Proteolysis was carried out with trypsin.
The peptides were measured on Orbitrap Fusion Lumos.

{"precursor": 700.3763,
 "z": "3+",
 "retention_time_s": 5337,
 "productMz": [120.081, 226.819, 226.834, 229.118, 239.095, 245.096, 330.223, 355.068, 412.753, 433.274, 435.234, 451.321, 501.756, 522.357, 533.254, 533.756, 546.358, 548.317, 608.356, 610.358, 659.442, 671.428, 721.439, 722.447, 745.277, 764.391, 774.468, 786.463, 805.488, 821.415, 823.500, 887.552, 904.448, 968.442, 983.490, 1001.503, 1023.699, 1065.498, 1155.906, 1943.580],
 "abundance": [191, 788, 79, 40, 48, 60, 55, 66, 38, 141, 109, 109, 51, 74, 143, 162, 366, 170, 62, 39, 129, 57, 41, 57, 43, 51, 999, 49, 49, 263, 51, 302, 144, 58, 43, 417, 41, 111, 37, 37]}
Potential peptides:
1. (tmtpro)-GALLDLFPM(ox)GSELPYR (confidence 0.99)
Mods: a TMTpro tag on the N-terminus and oxidation on M9
Molecular formula: C90[13C]7H152N20[15N]2O27S
Matched intensity: 67%
Bonds covered: 11 of 15
Order not fixed by the main ion series: G1-A2, S11-E12, P14-R16
Peak identities: [(120.08, "immonium F"), (229.12, "int LD"), (245.10, "int PM(ox)"), (433.27, "b2"), (435.23, "y3"), (533.25, "y9(2+)"), (533.76, "y9(2+) isotope"), (546.36, "b3"), (548.32, "y4"), (659.44, "b4"), (764.39, "y6"), (774.47, "b5"), (821.42, "y7"), (887.55, "b6"), (904.45, "y8-64"), (968.44, "y8"), (1001.50, "y9-64"), (1065.50, "y9")]